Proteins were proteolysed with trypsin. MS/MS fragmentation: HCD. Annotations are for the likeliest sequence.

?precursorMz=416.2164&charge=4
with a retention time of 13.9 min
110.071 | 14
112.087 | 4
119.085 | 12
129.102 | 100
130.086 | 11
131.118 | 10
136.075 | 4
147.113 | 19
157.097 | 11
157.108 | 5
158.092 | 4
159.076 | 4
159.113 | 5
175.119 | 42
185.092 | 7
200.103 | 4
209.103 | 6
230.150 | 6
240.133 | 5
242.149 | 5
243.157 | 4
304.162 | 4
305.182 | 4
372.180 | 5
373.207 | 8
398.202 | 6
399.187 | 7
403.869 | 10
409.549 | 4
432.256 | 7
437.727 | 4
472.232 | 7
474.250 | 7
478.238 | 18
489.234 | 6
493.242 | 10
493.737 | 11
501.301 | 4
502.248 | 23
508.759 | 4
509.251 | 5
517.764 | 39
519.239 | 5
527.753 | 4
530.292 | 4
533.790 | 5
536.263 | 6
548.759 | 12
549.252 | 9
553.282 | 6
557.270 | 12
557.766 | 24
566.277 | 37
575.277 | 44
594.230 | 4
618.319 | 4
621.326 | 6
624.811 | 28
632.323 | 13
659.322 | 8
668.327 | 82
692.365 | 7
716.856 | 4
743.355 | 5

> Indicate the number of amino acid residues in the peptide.
It contains 14 residues.

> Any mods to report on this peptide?
No reportable modification.

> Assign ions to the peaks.
175.119 (y1 +R); 304.162 (y2 +E); 432.256 (y3 +K); 474.250 (y7++); 517.764 (y8++ +S); 575.277 (y9++ +D); 624.811 (y10++ +V); 668.327 (y11++ +S); 716.856 (y12++ +P); 478.238 (y12+++); 230.150 (b2 +TK); 157.108 (y1-H2O); 158.092 (y1-NH3); 508.759 (y8-H2O++); 509.251 (y8-NH3++); 566.277 (y9-H2O++); 659.322 (y11-H2O++); 157.097 (int(PS-CO)); 185.092 (int(PS)); 399.187 (int(PSVD)); 112.087 (imm R-NH3)

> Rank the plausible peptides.
TKPSVDSTREEKER - high

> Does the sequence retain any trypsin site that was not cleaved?
Missed sites: 2, after R9 and K12.

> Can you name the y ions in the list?
y1, y2, y3, y7, y8, y9, y10, y11 and y12.